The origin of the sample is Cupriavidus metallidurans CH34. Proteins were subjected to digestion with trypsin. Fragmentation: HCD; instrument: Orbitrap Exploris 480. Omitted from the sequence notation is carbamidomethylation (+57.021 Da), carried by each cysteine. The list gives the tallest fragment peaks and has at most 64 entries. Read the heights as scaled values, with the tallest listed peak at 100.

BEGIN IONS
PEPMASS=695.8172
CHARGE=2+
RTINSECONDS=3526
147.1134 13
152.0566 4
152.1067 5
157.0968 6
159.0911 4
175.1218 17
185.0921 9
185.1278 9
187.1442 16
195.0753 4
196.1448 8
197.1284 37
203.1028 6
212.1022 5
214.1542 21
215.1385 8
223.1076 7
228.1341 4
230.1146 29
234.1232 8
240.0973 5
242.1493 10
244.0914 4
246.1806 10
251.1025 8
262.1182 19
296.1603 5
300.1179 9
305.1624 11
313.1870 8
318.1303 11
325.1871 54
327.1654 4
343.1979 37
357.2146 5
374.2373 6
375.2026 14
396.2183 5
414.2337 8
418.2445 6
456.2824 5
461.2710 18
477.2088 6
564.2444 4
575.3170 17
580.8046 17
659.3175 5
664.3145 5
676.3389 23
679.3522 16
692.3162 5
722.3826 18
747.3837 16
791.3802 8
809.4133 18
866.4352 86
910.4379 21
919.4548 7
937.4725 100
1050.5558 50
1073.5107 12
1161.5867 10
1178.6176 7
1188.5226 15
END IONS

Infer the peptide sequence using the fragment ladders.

For the precursor at m/z 695.8172 in charge state 2+, the neutral mass is 1389.620 Da.

The y series is read from the C-terminus and starts from water plus a proton (19.018):
y1 175.1218: +156.1040 = R
y(n) 676.3389: +501.2171 = a stretch of undetermined residues
y(n) 747.3837: +71.0448 = A
y(n) 910.4379: +163.0542 = Y
y(n) 1073.5107: +163.0728 = Y
y(n) 1188.5226: +115.0119 = D
Going from the last y ion to the whole peptide (MH+): 202.10 = possibly T + T

The b series goes from the N-terminus, and its starting value is a proton (1.007):
b2 203.1028: +202.0955 = tentatively A + M, or T + T, order unknown
b3 318.1303: +115.0275 = D

Reading, N- to C-terminus: {202.0955}DYYA{501.2171}R (unresolved stretches are given as masses).

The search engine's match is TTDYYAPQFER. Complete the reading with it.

The gap of 202.0955 is TT, calculated 202.095.
The gap of 501.2171 is PQFE, calculated 501.222.
Whole peptide: calculated 1389.620 Da, measured 1389.620.

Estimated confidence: 99%
Peaks accounted for: y1 175.1218, b2-H2O 185.0921, b2 203.1028, b3-H2O 300.1179, b3 318.1303, y5-NH3 659.3175, y5 676.3389, y6 747.3837, y7 910.4379, y8 1073.5107, y9 1188.5226